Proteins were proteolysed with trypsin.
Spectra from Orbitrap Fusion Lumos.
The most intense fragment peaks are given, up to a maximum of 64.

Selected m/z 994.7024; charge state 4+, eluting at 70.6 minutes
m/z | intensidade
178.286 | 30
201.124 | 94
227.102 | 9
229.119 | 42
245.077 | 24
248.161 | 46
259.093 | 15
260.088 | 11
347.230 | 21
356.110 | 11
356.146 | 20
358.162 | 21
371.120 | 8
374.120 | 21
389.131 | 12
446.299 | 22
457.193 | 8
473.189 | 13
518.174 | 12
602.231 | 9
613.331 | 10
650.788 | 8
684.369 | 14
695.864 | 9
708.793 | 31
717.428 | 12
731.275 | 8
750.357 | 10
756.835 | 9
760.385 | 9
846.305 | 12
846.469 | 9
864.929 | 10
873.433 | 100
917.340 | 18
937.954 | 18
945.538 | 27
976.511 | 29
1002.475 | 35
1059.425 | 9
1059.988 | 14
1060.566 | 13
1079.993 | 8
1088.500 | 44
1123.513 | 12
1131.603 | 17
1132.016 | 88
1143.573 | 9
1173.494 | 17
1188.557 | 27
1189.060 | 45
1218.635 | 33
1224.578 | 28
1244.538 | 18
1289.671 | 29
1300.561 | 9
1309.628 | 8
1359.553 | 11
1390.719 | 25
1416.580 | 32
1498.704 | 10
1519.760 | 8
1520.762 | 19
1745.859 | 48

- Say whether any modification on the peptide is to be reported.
  The answer is no.

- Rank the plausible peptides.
  DLEDEEDAKQADGLALSGDEEPEETASADVERDVVTK
How sure: high

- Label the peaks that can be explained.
  a2 at 201.124; internal EP at 227.102; b2 at 229.119; internal ED at 245.077; y2 at 248.161; internal EE at 259.093; internal SGD at 260.088; y3 at 347.230; internal EDE-H2O at 356.110; internal EEP at 356.146; b3 at 358.162; internal EDE at 374.120; internal SGDE at 389.131; y4 at 446.299; internal PEET at 457.193; b4 at 473.189; b5 at 602.231; y13^2+ at 695.864; b13^2+ at 708.793; y6 at 717.428; b6 at 731.275; y14^2+ at 760.385; b7 at 846.305; y7 at 846.469; y16^2+ at 873.433; b8 at 917.340; y17^2+ at 937.954; y8 at 945.538; y18^2+ at 1002.475; y19^2+ at 1059.988; y9 at 1060.566; y20-NH3^2+ at 1079.993; y20^2+ at 1088.500; y21-NH3^2+ at 1123.513; y10 at 1131.603; y21^2+ at 1132.016; b10 at 1173.494; y22^2+ at 1188.557; y22^2+ 13C at 1189.060; y11 at 1218.635; b11 at 1244.538; y12 at 1289.671; b12 at 1359.553; y13 at 1390.719; b13 at 1416.580; y14 at 1519.760; y16 at 1745.859

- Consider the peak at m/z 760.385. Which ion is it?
  Peak m/z 760.385 -> y14^2+: the last 14 residues (ETASADVERDVVTK), charge 2+.